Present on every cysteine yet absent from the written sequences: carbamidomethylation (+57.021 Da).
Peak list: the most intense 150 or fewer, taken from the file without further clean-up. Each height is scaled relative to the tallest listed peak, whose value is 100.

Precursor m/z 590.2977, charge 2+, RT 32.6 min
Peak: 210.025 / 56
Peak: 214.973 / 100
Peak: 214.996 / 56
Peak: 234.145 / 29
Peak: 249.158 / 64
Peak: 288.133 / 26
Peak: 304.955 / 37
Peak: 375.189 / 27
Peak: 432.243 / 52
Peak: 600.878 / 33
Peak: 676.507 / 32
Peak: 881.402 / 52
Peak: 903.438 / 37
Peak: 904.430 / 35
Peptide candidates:
* IYDLQDPTSK: 90%
Mods: none
Formula: C52H82N12O19
Mass error: -0.9 ppm
Share of listed intensity explained: 28%
Backbone bonds with an ion: 3 of 9
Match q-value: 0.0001
Source protein: Tryptophan--tRNA ligase (trpS, P9WFT3)
Taxon: Mycobacterium tuberculosis
Order taken from the database: I1-Y2, D3-D6, P7-T8, S9-K10
Assigned peaks: 234.145 [y2], 249.158 [a2], 432.243 [y4], 903.438 [y8]

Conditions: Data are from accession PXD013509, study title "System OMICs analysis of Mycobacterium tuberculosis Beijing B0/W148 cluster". Sample organism: Mycobacterium tuberculosis. Sample conditions: material: cells; medium: Middlebrook 7H9 with OADC; extract: whole-cell lysate, in-gel trypsin digest. Protease used: trypsin. Measurements were performed with Q Exactive as the instrument.